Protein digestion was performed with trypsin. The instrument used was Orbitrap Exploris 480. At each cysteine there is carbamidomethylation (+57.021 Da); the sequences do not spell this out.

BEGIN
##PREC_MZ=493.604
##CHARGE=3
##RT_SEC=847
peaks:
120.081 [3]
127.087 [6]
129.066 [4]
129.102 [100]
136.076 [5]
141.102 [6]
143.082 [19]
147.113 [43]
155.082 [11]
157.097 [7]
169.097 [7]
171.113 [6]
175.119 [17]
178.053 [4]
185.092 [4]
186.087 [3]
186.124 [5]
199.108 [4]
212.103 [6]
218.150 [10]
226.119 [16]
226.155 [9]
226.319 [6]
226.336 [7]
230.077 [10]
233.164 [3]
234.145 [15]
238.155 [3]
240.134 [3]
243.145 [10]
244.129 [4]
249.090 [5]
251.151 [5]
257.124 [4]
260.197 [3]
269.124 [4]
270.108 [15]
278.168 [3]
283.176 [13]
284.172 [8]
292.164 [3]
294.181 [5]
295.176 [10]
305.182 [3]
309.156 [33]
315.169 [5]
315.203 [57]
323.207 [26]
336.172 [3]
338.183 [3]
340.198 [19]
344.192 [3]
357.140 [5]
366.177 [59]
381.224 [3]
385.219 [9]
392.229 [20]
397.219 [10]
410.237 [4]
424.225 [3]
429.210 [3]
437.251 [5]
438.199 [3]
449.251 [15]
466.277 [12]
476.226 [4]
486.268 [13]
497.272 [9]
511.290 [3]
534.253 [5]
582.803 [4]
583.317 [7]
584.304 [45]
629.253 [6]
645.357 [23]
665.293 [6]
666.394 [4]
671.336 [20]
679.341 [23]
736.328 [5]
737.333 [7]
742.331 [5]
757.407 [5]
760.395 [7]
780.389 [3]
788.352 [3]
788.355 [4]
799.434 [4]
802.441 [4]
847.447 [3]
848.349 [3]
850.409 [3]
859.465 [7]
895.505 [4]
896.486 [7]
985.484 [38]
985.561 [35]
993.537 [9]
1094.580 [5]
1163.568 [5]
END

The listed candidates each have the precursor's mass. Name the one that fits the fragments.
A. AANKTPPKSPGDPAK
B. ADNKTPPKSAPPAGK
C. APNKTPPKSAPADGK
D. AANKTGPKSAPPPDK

A, that is, AANKTPPKSPGDPAK.

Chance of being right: 0.99
Fragment ions:
y1 147.11
y2 218.15
y3 315.20
y5(2+) 244.13
y6 584.30
y7 671.34
y7(2+) 336.17
y8 799.43
y9 896.49
y10 993.54
y10(2+) 497.27
y11 1094.58
b2 143.08
b3 257.12
b4 385.22
b5 486.27
b6 583.32
b6(2+) 292.16
b9 895.51
b12(2+) 582.80
y1-H2O 129.10
internal PGD 270.11
internal PPK 323.21
internal NKT 344.19
internal SPGD 357.14
internal PPKS 410.24
internal PGDPA 438.20
Looks chimeric with: M(ox)TAMDNASK (2+), giving y2 234.15, b2 249.09, y3 305.18, y5 534.25, y6 665.29, y7 736.33